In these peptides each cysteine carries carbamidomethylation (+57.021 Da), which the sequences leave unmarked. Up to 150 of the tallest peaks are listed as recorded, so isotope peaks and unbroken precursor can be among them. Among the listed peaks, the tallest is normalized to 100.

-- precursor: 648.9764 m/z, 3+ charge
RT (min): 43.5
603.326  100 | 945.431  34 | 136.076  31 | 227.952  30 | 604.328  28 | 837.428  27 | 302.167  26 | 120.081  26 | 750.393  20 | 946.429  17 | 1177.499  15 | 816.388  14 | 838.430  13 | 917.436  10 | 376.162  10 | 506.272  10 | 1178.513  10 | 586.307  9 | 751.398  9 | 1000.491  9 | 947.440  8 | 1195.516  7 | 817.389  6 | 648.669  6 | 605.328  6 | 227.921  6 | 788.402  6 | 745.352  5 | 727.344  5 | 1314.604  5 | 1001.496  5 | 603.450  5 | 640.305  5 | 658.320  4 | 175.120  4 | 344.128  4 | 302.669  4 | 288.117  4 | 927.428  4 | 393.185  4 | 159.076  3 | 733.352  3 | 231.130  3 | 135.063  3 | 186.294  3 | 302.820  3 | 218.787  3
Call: ETDRGVSAEYSFPIW(diox)R
Certainty: 90%
Modified residues: dioxidation on W15
Monoisotopic mass: 1943.9014 Da
Bond coverage: 10 of 15
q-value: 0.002
Measured neutral mass: 1943.907 Da
Order taken from the database: E1-V6
Explained peaks: 120.08 (imm F) | 136.08 (imm Y) | 159.08 (int. SA) | 175.12 (y1) | 288.12 (int. SAE) | 302.17 (y4(2+)) | 302.67 (y4(2+) 13C) | 376.16 (y2-NH3) | 393.19 (y2) | 506.27 (y3) | 586.31 (y4-NH3) | 603.33 (y4) | 604.33 (y4 13C) | 605.33 (y4 13C2) | 640.31 (b6-H2O) | 658.32 (b6) | 727.34 (b7-H2O) | 745.35 (b7) | 750.39 (y5) | 751.40 (y5 13C) | 816.39 (b8) | 817.39 (b8 13C) | 837.43 (y6) | 838.43 (y6 13C) | 917.44 (a9) | 927.43 (b9-H2O) | 945.43 (b9) | 946.43 (b9 13C) | 947.44 (b9 13C2) | 1000.49 (y7) | 1001.50 (y7 13C) | 1195.52 (b11)

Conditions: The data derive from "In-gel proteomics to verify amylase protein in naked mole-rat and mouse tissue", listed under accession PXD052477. The study covers Mus musculus and Heterocephalus glaber. Conditions of this sample: extract: in-gel tryptic digest. Digestion: trypsin. The fragmentation method was HCD, and the measurements were made on Orbitrap Exploris 480.